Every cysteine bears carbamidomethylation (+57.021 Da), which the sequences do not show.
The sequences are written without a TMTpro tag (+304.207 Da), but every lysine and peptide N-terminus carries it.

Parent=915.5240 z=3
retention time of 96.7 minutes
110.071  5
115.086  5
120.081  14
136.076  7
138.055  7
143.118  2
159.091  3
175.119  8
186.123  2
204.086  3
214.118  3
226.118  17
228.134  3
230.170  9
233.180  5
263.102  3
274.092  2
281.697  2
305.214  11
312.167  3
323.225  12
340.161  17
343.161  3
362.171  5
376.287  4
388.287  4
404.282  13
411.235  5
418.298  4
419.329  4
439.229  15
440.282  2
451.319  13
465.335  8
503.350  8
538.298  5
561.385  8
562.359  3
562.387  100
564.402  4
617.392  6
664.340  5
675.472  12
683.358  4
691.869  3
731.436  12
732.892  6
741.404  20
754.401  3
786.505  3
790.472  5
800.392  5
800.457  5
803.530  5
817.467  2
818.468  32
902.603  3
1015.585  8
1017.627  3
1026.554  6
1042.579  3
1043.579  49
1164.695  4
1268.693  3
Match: no confident match

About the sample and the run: The material is from Homo sapiens. The proteins were cleaved with trypsin. Mass spectrometer: Orbitrap Exploris 480. Fragmentation method: HCD.